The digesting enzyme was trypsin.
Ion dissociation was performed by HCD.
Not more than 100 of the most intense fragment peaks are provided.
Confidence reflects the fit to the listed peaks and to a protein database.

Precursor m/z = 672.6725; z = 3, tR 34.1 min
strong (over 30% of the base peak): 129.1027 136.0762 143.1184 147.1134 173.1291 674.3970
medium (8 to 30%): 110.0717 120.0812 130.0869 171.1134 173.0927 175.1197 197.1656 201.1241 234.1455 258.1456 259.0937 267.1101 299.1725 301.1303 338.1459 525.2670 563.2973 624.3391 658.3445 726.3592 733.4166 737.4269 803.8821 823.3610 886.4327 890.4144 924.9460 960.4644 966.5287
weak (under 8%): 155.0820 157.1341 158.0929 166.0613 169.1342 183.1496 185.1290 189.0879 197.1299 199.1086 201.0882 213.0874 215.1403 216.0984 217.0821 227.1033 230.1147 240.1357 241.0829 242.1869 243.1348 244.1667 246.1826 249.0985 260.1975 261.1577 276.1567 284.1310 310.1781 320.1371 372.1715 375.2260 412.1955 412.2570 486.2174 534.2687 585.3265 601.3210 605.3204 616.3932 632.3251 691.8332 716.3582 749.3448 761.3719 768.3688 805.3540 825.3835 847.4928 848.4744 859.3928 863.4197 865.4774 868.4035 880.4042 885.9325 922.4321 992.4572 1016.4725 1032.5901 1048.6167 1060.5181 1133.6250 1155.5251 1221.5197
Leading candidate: EHAPVSSDVQTQLVNTYK
Estimated confidence: 0.99
Mods: none
Molecular formula: C87H138N24O31
Error: -0.2 ppm
Bonds covered: 12 of 17
Neutral mass: 2014.996 Da
Interpreted peaks: 110.07 -> immonium H, 129.10 -> y1-H2O, 130.09 -> y1-NH3, 136.08 -> immonium Y, 147.11 -> y1, 249.10 -> b2-H2O, 267.11 -> b2, 310.18 -> y2, 320.14 -> b3-H2O, 338.15 -> b3, 486.22 -> int(PVSSD), 525.27 -> y4, 534.27 -> b5, 624.34 -> y5, 737.43 -> y6, 805.35 -> b8-H2O, 823.36 -> b8, 865.48 -> y7, 922.43 -> b9, 966.53 -> y8